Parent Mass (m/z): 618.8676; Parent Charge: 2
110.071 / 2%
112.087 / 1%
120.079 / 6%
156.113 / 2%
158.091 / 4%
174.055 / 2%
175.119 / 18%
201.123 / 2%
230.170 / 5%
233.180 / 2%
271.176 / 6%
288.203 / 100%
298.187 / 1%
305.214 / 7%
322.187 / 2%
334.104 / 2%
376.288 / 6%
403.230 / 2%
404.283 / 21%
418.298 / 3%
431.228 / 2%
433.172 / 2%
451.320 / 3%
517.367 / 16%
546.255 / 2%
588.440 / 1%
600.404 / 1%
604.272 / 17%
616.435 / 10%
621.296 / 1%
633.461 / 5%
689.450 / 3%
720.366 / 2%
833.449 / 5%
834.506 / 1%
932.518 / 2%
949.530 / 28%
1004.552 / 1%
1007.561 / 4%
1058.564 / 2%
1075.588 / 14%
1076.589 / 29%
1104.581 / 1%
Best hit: [+304.2071]-VLVW[+31.9898]DLR [90%]
Modifications: a TMTpro tag on the N-terminus and dioxidation on W4
Molecular formula: C51[13C]7H94N12[15N]2O15
Intensity explained: 73%
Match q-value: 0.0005
Protein: Mitotic checkpoint protein BUB3 (Bub3, Q9WVA3)
Position in protein: 159-165
Observed mass: 1235.721 Da
Residues whose order the peaks leave open: none
Labelled peaks: 175.119 -> y(1), 288.203 -> y(2), 403.230 -> y(3), 621.296 -> y(4), 720.366 -> y(5), 833.449 -> y(6), 404.283 -> b(1), 517.367 -> b(2), 616.435 -> b(3), 834.506 -> b(4), 949.530 -> b(5), 158.091 -> y(1)-NH3, 271.176 -> y(2)-NH3, 604.272 -> y(4)-NH3, 376.288 -> a(1), 588.440 -> a(3), 334.104 -> int W[+31.9898]D, 431.228 -> int LVW[+31.9898], 433.172 -> int VW[+31.9898]D, 546.255 -> int LVW[+31.9898]D, 112.087 -> immonium R-NH3, 305.214 -> tag ion

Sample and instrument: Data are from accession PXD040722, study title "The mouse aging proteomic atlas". The analysed material came from Mus musculus. The sample: strain: C57BL/6J; genotype: wild type; mixed in run: ages 6, 15, 24 and 30 months. The proteins had been digested by trypsin. Measurements were performed with Orbitrap Fusion Lumos as the instrument.